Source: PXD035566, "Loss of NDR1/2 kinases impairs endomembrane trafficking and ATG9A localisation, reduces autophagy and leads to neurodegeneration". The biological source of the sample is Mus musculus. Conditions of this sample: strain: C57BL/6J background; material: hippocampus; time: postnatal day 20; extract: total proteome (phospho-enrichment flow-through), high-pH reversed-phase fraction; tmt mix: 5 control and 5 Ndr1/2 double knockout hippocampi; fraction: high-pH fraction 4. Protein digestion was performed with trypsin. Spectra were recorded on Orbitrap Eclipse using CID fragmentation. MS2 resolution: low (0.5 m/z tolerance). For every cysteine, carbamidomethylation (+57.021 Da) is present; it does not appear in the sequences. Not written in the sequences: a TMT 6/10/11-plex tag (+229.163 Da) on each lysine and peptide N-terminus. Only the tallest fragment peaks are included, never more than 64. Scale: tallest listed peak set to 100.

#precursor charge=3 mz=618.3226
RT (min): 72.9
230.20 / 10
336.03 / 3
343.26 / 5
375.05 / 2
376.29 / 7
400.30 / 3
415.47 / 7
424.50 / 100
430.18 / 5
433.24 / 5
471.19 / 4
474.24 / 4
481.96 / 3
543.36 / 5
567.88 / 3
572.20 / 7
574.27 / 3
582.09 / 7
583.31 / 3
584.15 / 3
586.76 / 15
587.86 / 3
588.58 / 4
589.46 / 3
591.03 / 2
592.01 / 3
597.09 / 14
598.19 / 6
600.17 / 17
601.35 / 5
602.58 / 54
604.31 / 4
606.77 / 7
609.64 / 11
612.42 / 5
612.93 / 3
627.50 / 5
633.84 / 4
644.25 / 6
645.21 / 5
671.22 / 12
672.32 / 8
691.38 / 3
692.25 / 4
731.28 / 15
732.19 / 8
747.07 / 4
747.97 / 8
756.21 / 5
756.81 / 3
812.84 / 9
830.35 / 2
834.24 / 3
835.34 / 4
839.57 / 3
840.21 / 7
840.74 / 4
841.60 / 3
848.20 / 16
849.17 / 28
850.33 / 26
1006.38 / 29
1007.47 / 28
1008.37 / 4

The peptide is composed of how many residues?
It has 14 residues.

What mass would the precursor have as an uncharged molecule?
By the relation M = (m/z − 1.00728) × 3, M is 1851.946 Da.

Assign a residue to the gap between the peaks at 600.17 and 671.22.
The spacing comes out at 71.05. That corresponds to alanine (A), residue mass 71.04.

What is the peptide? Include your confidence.
IQEAYGDVSGLCRR
Confidence in the match: 99%
Other candidates: none close

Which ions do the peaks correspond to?
y(7)++: 424.50
b(2): 471.19
a(3): 572.20
b(9)++: 597.09
b(3): 600.17
b(3) isotope: 601.35
y(4): 604.31
b(4): 671.22
y(6)-NH3: 731.28
y(6)-NH3 isotope: 732.19
b(5): 834.24
b(7): 1006.38

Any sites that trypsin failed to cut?
1 missed, following R13.

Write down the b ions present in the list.
b2, b3, b4, b5, b7 and b9.